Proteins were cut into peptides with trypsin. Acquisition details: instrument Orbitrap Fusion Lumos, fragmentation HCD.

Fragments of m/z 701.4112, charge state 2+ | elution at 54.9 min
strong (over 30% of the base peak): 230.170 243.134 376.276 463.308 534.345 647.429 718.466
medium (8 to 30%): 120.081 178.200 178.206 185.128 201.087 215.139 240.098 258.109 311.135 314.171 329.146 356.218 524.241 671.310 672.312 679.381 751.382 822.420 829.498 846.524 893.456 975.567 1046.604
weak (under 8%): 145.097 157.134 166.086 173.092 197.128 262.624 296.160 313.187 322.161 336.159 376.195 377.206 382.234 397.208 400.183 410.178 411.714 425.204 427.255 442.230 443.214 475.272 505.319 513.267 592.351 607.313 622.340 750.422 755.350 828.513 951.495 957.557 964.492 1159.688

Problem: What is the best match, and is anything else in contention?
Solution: LELAEQALASK[TMT6plex] - 0.99

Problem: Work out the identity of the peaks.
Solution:
157.13	internal-LA-CO
173.09	internal-AE-CO
185.13	internal-LA
201.09	internal-AE
215.14	a2+
230.17	cleaved tag
240.10	internal-EQ-H2O
243.13	b2+
258.11	internal-EQ
296.16	internal-ELA-H2O
311.14	internal-AEQ-H2O
313.19	internal-QAL
314.17	internal-ELA
329.15	internal-AEQ
356.22	b3+
376.28	y1+
400.18	internal-AEQA
427.26	b4+
442.23	internal-LAEQ
443.21	internal-ELAE
463.31	y2+
534.35	y3+
647.43	y4+
718.47	y5+
828.51	y6-H2O+
829.50	y6-NH3+
846.52	y6+
957.56	y7-H2O+
975.57	y7+
1046.60	y8+
1159.69	y9+

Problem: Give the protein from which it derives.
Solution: Optineurin (Optn, Q8K3K8), residues 433 to 443.